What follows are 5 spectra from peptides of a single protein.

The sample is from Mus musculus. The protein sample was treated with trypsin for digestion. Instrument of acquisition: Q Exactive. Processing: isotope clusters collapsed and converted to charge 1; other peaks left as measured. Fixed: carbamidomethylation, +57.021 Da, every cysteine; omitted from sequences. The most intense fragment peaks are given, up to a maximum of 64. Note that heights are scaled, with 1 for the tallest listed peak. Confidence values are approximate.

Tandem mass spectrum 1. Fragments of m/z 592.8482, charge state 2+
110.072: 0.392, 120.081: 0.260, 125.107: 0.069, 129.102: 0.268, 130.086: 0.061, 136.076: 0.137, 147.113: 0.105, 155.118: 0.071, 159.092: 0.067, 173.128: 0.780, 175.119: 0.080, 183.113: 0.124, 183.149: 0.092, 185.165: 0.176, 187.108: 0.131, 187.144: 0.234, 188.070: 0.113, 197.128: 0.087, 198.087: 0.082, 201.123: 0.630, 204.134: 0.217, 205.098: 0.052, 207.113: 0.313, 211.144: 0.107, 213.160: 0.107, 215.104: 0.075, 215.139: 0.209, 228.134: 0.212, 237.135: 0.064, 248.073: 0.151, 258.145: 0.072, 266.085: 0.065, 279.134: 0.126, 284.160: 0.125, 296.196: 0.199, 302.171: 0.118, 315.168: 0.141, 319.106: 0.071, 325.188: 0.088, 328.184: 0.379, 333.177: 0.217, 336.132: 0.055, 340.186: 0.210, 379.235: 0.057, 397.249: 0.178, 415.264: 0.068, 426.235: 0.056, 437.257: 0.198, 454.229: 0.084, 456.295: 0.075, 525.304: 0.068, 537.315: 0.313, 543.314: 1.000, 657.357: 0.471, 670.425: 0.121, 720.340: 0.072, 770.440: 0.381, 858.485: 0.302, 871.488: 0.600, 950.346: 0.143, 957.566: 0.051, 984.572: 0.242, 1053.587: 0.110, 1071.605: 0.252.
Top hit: LSLTLNPLEGK (0.99)
Ions assigned: 147.113 (y1), 204.134 (y2), 333.177 (y3), 543.314 (y5), 657.357 (y6), 770.440 (y7), 871.488 (y8), 984.572 (y9), 1071.605 (y10), 201.123 (b2), 129.102 (y1-H2O), 130.086 (y1-NH3), 187.108 (y2-NH3), 315.168 (y3-H2O), 525.304 (y5-H2O), 1053.587 (y10-H2O), 183.113 (b2-H2O), 296.196 (b3-H2O), 397.249 (b4-H2O), 173.128 (a2), 183.149 (int PL-CO), 187.144 (int LT-CO), 197.128 (int LT-H2O), 211.144 (int PL), 215.139 (int LT), 228.134 (int LN), 284.160 (int SLT-H2O), 302.171 (int SLT), 325.188 (int LNP), 340.186 (int PLE), 426.235 (int TLNP), 454.229 (int NPLE)

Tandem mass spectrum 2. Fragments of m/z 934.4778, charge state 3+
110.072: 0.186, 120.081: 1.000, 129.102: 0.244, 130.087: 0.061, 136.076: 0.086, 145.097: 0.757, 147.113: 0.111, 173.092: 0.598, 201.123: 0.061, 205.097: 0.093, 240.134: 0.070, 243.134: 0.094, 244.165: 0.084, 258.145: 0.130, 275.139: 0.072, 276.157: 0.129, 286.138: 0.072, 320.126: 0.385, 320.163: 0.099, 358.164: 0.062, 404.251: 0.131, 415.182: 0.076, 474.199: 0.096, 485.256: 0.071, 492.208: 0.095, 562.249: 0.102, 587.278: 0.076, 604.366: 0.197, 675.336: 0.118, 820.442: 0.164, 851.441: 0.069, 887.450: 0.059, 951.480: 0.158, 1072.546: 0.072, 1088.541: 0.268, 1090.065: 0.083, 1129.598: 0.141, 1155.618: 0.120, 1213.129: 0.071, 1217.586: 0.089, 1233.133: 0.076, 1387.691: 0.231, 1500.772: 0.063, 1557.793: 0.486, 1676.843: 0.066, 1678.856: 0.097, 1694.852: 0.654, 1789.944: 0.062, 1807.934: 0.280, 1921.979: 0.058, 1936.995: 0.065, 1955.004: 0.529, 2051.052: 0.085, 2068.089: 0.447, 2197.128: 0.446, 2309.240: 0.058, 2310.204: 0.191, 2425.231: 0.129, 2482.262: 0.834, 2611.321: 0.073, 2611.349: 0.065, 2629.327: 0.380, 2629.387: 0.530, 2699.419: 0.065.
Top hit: TAFGDLEIFLHGLGLEHMTDSLKEK (0.99)
Ions assigned: 147.113 (y1), 276.157 (y2), 404.251 (y3), 604.366 (y5), 820.442 (y7), 951.480 (y8), 1088.541 (y9), 1217.586 (y10), 1387.691 (y12), 1500.772 (y13), 1557.793 (y14), 1694.852 (y15), 1807.934 (y16), 1955.004 (y17), 2068.089 (y18), 2197.128 (y19), 2310.204 (y20), 1155.618 (y20²⁺), 2425.231 (y21), 1213.129 (y21²⁺), 2482.262 (y22), 2629.327 (y23), 173.092 (b2), 320.163 (b3), 492.208 (b5), 129.102 (y1-H2O), 130.087 (y1-NH3), 258.145 (y2-H2O), 1676.843 (y15-H2O), 1936.995 (y17-H2O), 2051.052 (y18-NH3), 1090.065 (y19-H2O²⁺), 1233.133 (y22-NH3²⁺), 2611.321 (y23-H2O), 474.199 (b5-H2O), 587.278 (b6-H2O), 145.097 (a2), 201.123 (int SL), 205.097 (int FG), 243.134 (int LE), 286.138 (int GDL), 320.126 (int FGD), 415.182 (int GDLE), 110.072 (imm(H)), 120.081 (imm(F))

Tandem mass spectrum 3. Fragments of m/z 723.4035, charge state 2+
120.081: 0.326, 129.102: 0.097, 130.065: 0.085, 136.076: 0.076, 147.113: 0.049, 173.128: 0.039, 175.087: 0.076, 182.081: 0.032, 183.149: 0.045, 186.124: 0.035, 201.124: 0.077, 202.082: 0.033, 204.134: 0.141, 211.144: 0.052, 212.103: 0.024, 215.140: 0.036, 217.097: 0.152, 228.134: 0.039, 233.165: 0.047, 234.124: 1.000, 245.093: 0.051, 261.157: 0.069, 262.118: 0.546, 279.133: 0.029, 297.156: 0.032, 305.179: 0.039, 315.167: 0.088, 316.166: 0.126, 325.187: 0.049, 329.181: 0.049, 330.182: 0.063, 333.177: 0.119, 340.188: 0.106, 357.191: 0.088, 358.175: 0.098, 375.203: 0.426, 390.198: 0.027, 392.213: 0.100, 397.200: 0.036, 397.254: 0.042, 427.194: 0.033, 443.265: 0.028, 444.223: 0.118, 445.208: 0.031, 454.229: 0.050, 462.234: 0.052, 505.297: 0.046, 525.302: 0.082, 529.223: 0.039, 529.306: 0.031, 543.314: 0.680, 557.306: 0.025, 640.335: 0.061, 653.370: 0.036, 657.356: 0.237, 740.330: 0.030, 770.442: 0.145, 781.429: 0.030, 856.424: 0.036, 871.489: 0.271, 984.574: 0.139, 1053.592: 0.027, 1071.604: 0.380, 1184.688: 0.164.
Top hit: NFLSLTLNPLEGK (0.99)
Ions assigned: 147.113 (y1), 204.134 (y2), 333.177 (y3), 543.314 (y5), 657.356 (y6), 329.181 (y6²⁺), 770.442 (y7), 871.489 (y8), 984.574 (y9), 1071.604 (y10), 1184.688 (y11), 262.118 (b2), 375.203 (b3), 462.234 (b4), 129.102 (y1-H2O), 186.124 (y2-H2O), 315.167 (y3-H2O), 525.302 (y5-H2O), 640.335 (y6-NH3), 1053.592 (y10-H2O), 245.093 (b2-NH3), 357.191 (b3-H2O), 358.175 (b3-NH3), 444.223 (b4-H2O), 445.208 (b4-NH3), 557.306 (b5-H2O), 234.124 (a2), 173.128 (int LS-CO), 183.149 (int PL-CO), 201.124 (int LS), 211.144 (int PL), 212.103 (int NP), 215.140 (int LT), 228.134 (int LN), 325.187 (int LNP), 340.188 (int PLE), 454.229 (int NPLE), 120.081 (imm(F))

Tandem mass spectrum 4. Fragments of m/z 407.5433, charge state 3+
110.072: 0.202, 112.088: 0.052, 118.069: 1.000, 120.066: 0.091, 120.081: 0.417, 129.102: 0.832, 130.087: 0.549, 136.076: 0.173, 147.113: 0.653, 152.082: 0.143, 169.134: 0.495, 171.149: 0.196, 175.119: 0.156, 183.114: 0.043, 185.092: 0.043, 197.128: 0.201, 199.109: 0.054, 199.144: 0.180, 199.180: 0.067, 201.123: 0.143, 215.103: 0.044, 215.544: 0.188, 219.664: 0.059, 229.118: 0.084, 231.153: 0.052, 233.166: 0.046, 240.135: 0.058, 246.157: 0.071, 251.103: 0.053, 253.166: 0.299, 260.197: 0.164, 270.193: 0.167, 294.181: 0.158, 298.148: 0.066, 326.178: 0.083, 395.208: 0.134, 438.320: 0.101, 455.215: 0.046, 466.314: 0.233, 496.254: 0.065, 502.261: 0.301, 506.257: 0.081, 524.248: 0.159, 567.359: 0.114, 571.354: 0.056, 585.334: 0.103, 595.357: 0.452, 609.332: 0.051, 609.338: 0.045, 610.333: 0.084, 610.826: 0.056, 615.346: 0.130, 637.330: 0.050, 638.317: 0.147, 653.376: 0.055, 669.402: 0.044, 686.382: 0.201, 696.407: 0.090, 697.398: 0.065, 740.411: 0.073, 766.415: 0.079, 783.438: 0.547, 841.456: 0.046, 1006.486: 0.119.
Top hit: PVEEKNETFK (0.99)
Ions assigned: 147.113 (y1), 294.181 (y2), 638.317 (y5), 766.415 (y6), 197.128 (b2), 455.215 (b4), 129.102 (y1-H2O), 130.087 (y1-NH3), 506.257 (y4-H2O), 1006.486 (y8-H2O), 169.134 (a2), 120.081 (imm(F))

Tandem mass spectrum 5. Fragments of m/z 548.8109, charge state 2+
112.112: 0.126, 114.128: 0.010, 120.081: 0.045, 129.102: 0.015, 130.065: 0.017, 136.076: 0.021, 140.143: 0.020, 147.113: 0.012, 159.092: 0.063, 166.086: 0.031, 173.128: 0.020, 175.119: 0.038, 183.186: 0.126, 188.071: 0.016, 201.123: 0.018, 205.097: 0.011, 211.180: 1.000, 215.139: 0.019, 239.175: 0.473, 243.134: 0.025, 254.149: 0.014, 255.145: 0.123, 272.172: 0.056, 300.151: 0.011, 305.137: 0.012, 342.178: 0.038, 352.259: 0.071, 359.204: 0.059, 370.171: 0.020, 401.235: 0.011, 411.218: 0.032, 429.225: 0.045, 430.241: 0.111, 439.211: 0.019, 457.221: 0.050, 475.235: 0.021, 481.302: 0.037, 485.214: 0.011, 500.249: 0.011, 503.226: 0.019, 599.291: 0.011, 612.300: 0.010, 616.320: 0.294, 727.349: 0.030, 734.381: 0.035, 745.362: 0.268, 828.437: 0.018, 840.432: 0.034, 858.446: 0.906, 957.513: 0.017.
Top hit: (+26)-IVLEWASPR (0.85); something else (0.15)
Ions assigned: 175.119 (y1), 272.172 (y2), 359.204 (y3), 430.241 (y4), 616.320 (y5), 745.362 (y6), 858.446 (y7), 957.513 (y8), 239.175 (b2), 352.259 (b3), 481.302 (b4), 255.145 (y2-NH3), 342.178 (y3-NH3), 599.291 (y5-NH3), 300.151 (y5-NH3²⁺), 727.349 (y6-H2O), 840.432 (y7-H2O), 112.112 (a1), 211.180 (a2), 215.139 (int LE-CO), 243.134 (int LE), 500.249 (int LEWA), 159.092 (imm(W))

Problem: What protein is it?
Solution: Ankyrin repeat, SAM and basic leucine zipper domain-containing protein 1 (Asz1, Q8VD46).

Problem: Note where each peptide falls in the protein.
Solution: PVEEKNETFK (42-51), NFLSLTLNPLEGK (232-244), LSLTLNPLEGK (234-244), TAFGDLEIFLHGLGLEHMTDSLKEK (274-298), IVLEWASPR (388-396).

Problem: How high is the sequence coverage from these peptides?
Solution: Coverage = 57/475 residues = 12%.